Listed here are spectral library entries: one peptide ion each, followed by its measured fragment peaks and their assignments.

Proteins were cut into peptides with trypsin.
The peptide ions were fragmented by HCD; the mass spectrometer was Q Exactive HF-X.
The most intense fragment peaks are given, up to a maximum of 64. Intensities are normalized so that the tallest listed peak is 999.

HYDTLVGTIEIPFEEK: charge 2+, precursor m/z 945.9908
110.073	49	imm H
129.104	14	y1-H2O
132.104	98	?
133.088	22	?
139.023	12	?
147.115	15	y1
230.116	15	?
258.148	10	y2-H2O
273.138	38	a2
276.159	17	y2
301.134	70	b2
301.190	13	?
367.083	162	?
374.174	14	int. PFE
398.150	13	b3-H2O
416.162	18	b3
452.173	38	?
498.179	999	?
500.178	76	?
503.221	15	int. PFEE
517.211	14	b4
602.300	11	a5
612.286	15	b5-H2O
630.298	30	b5
649.328	140	y5
729.366	44	b6
762.415	18	y6
887.436	12	b8
891.461	13	y7
936.982	21	precursor-H2O^2+
1129.570	28	b10
1162.613	45	y10
1206.625	19	?
1207.645	13	?
1242.652	39	b11
1261.687	28	y11
1590.846	20	y14
Confidence: 99%

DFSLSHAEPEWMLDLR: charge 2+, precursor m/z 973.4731
108.216	48	?
110.073	219	imm H
120.083	52	imm F
129.104	43	?
133.088	44	?
175.121	172	y1
187.147	39	?
201.127	57	int. SL
209.106	72	int. HA
215.142	73	?
225.101	86	int. SH
235.110	97	a2
263.106	112	b2
288.207	999	y2
296.138	47	int. SHA
300.921	41	?
332.128	174	b3-H2O
338.148	72	int. HAE
346.184	52	?
350.139	219	b3
403.236	57	y3
425.181	73	int. SHAE
445.210	88	b4-H2O
463.223	44	b4
464.270	47	?
516.321	49	y4
532.247	43	b5-H2O
550.262	61	b5
580.318	68	?
608.309	67	?
609.316	72	?
641.310	43	?
647.365	58	y5
659.323	109	a6
669.307	154	b6-H2O
687.318	176	b6
698.845	200	y11^2+
730.357	70	a7
740.346	41	b7-H2O
742.363	135	y12^2+
758.355	264	b7
798.906	37	y13^2+
799.404	51	y13^2+ M+1
833.442	103	y6
842.423	101	y14^2+
859.407	37	a8
869.389	42	b8-H2O
887.401	393	b8
913.475	38	?
915.955	69	y15^2+
916.460	93	y15^2+ M+1
964.480	142	?
1059.542	751	y8
1113.505	40	b10
1170.559	39	?
1188.588	350	y9
1259.625	427	y10
1337.708	140	?
1338.714	160	?
1388.656	49	?
1396.683	145	y11
1483.724	142	y12
1658.742	94	b14
1660.756	43	?
Confidence: 99%

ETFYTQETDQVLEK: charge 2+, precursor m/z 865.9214
120.083	772	imm F
129.104	237	y1-H2O
130.088	118	y1-NH3
131.083	101	?
136.078	999	imm Y
147.115	320	y1
159.079	87	?
185.095	102	?
186.126	75	?
195.079	96	?
203.106	87	a2
213.090	482	b2-H2O
230.117	96	int. TQ
231.101	254	b2
258.149	175	y2-H2O
265.121	116	int. YT
269.128	75	?
276.159	265	y2
283.148	258	int. FY-CO
301.097	189	?
311.143	122	int. FY
314.154	90	?
322.143	78	?
342.150	165	?
360.160	659	b3-H2O
378.171	348	b3
389.245	385	y3
394.179	87	int. TFY-H2O
408.195	86	?
412.192	108	int. TFY
488.315	156	y4
495.228	95	?
513.241	106	int. TFYT
523.225	97	b4-H2O
552.299	239	?
580.808	78	?
581.315	88	?
606.260	110	?
616.377	147	y5
624.274	183	b5-H2O
731.402	170	y6
736.397	551	?
741.871	82	y12-H2O^2+
823.404	83	?
832.453	373	y7
835.470	78	?
943.487	92	y8-H2O
961.495	513	y8
986.550	75	?
1033.537	88	?
1072.533	225	y9-NH3
1076.524	70	?
1077.535	126	?
1089.557	404	y9
1103.586	171	?
1132.623	93	?
1160.610	123	?
1172.598	70	y10-H2O
1189.639	71	?
1190.608	867	y10
1225.605	101	?
1226.614	134	?
1353.672	309	y11
1500.742	75	y12
Confidence: 99%